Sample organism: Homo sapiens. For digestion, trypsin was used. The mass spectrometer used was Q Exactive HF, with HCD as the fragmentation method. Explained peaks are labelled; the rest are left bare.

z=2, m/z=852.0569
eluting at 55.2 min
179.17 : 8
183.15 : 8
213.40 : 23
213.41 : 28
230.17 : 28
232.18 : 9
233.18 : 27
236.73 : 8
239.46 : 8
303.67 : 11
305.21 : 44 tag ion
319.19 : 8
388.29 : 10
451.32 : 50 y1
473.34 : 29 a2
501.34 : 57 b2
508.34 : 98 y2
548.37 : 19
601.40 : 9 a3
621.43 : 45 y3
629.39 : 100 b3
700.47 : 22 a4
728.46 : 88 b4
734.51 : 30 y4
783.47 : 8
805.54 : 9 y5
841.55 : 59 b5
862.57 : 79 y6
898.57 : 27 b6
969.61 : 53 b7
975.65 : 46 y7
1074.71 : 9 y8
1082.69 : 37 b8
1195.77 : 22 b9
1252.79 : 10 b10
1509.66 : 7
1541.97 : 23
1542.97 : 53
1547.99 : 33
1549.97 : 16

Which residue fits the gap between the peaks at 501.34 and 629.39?
With a residue mass of 128.06, glutamine (Q) matches the gap of 128.05.

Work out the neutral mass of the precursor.
In daltons, 1702.099, from (m/z − 1.00728) × 2.

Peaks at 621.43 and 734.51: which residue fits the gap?
Here the gap is 113.08, a match for leucine or isoleucine (L/I) with its residue mass of 113.08.

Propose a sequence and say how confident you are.
[TMTpro]-PVQVIGALIGK[TMTpro] (confidence 99%)

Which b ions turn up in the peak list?
b2, b3, b4, b5, b6, b7, b8, b9 and b10.